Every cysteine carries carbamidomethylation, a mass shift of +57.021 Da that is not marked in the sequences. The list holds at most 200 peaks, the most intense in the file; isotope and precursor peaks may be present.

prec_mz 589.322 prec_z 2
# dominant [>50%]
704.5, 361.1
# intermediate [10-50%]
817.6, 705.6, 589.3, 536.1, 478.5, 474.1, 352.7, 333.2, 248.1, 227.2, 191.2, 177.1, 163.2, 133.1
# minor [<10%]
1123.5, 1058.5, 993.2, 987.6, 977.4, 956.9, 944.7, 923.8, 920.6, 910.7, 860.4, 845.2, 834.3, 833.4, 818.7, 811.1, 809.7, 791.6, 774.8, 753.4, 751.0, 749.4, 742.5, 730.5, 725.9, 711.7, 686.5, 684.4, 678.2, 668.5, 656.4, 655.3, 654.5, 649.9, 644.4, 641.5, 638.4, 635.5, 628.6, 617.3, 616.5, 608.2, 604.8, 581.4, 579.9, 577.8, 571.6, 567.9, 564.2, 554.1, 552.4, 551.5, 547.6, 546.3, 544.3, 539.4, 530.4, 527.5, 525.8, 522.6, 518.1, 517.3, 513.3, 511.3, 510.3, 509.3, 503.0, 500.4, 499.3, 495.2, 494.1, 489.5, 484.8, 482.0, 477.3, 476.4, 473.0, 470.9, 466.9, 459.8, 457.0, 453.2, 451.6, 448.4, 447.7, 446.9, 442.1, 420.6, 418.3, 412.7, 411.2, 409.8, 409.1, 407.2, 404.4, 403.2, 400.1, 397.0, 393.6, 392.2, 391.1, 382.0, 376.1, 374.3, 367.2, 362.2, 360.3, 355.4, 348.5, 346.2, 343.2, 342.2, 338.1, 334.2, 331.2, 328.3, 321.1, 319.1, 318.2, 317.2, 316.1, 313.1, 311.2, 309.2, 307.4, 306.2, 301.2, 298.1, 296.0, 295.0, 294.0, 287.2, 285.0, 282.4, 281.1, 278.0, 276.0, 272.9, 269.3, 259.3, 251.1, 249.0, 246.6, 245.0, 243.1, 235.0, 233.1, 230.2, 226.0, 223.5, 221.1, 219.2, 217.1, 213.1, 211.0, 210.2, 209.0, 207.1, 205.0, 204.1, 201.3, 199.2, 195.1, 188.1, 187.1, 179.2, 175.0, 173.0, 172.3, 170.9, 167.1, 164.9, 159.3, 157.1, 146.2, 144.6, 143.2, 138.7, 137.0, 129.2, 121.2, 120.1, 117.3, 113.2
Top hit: [+43.0058]-FGLIPEFVGR (confidence 0.85)
Mods: carbamylation on the N-terminus
Cleavages seen: 6 of 9
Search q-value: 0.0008
Neutral mass: 1176.629 Da
Fragment assignments: y6 704.5; b3 361.1; b2 248.1; y6 isotope 705.6; a3 333.2; b1 191.2; y7 817.6; y4 478.5; y6++ 352.7; b4 474.1; a1 163.2; b5 571.6; F immonium 120.1; y9 987.6; b3 isotope 362.2; y7 isotope 818.7; b3-H2O 343.2

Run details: Species sampled: Methylorubrum extorquens PA1. Recorded for this sample: strain: PA1; material: bacterial cells; setting: in planta (Arabidopsis thaliana phyllosphere). Peptides were produced with trypsin as the protease. Fragmentation: HCD; instrument: Orbitrap Fusion. Expect fragment mass errors of up to 0.5 m/z.